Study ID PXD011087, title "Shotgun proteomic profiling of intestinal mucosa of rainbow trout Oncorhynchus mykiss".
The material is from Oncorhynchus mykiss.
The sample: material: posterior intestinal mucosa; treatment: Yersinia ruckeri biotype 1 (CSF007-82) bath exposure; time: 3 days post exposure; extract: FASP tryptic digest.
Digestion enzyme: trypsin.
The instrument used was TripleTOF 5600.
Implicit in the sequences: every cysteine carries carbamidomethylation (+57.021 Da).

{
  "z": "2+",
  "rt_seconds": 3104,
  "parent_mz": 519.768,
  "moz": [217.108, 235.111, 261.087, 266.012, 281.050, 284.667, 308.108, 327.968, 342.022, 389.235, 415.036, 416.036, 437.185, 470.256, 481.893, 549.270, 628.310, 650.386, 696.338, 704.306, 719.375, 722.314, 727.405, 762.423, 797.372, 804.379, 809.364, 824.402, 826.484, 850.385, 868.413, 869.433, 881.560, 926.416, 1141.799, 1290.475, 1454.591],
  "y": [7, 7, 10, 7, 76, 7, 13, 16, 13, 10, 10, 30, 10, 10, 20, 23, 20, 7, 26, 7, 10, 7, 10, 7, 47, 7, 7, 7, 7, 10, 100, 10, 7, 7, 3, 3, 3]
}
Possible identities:
#1 GLATFCLEK (99%)
Chemical formula: C46H75N11O14S | Theoretical neutral mass: 1037.5216 Da | Measured neutral mass: 1037.521 Da
Fragment matches:
389.235  y3
549.270  y4
696.338  y5
797.372  y6
868.413  y7